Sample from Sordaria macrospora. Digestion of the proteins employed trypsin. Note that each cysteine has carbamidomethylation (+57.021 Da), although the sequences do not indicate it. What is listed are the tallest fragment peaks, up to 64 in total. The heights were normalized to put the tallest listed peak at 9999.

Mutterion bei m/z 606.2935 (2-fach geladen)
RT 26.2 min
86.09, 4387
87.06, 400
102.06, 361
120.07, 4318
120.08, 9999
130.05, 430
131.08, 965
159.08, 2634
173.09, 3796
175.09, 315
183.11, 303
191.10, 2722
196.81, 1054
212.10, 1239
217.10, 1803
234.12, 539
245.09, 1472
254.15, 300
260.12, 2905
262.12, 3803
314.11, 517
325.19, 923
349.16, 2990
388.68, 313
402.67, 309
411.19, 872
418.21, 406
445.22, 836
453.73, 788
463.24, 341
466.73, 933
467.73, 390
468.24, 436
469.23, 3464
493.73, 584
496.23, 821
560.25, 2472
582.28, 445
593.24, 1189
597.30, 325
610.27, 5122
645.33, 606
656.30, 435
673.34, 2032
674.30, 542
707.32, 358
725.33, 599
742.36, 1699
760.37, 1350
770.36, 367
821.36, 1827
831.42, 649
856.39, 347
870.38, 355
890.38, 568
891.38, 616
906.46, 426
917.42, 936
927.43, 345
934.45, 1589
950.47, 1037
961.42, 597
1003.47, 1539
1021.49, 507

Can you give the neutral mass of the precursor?
1210.572 Da; that is (m/z − 1.00728) times 2.

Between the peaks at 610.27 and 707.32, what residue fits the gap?
Spacing 97.05 -> proline (P), residue mass 97.05.

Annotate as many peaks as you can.
120.07: y1 +T | 191.10: y2 +A | 950.47: y9 | 262.12: b2 +FN | 496.23: b4 +PH | 610.27: b5 +N | 707.32: b6 +P | 821.36: b7 +N | 411.19: b7²⁺ | 934.45: b8 +L | 467.73: b8²⁺ | 1021.49: b9 +S | 102.06: y1-H2O | 173.09: y2-H2O | 260.12: y3-H2O | 418.21: y8-H2O²⁺ | 466.73: y9-H2O²⁺ | 245.09: b2-NH3 | 593.24: b5-NH3 | 402.67: b7-NH3²⁺ | 917.42: b8-NH3 | 1003.47: b9-H2O | 234.12: a2 | 582.28: a5 | 597.30: prec-H2O²⁺ | 131.08: int. SA-CO | 159.08: int. SA | 212.10: int. NP | 325.19: int. PNL | 349.16: int. NPH | 560.25: int. PHNPN | 673.34: int. PHNPNL | 86.09: imm. L/I | 87.06: imm. N | 120.08: imm. F

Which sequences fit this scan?
FNPHNPNLSAT, high, 99%